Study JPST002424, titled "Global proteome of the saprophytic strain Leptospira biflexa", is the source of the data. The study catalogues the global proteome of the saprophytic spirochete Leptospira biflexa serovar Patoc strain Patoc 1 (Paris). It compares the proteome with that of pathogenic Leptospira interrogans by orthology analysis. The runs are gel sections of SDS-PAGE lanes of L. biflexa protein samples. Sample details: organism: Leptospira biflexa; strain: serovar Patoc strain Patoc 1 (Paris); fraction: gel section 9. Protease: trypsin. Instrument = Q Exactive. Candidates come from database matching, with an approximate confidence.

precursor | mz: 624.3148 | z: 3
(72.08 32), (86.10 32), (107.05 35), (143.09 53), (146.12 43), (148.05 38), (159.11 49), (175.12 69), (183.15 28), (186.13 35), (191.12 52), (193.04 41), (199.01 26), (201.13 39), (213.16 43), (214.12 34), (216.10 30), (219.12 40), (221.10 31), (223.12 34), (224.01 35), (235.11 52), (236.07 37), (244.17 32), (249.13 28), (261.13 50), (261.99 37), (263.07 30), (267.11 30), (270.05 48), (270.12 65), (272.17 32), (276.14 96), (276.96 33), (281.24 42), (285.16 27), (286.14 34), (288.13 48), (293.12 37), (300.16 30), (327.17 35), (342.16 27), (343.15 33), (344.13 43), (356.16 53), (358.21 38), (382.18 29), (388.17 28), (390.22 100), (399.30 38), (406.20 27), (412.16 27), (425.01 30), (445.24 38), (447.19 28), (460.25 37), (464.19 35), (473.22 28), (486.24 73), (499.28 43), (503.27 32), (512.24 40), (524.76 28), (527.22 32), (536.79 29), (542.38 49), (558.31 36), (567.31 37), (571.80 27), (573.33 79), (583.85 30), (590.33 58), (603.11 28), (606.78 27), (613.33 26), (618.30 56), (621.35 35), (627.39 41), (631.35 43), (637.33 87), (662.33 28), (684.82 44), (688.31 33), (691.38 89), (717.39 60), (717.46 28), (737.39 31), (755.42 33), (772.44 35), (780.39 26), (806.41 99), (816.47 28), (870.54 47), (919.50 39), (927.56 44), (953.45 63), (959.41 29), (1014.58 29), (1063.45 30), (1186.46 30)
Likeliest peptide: AFGLNVTSGAM[Oxidation]DTSISQR (0.90)
Error: +17.9 ppm | Observed mass: 1869.923 Da
Annotation: 390.22 y3+ | 806.41 y7+ | 276.14 b3+ | 691.38 y6+ | 486.24 b5-NH3+ | 175.12 y1+ | 953.45 y8+ | 590.33 y5+ | 618.30 p-H2O+++ | 191.12 a2+ | 684.82 y13++ | 219.12 b2+ | 503.27 b5+ | 72.08 imm. V | 216.10 SGA internal | 285.16 GLN internal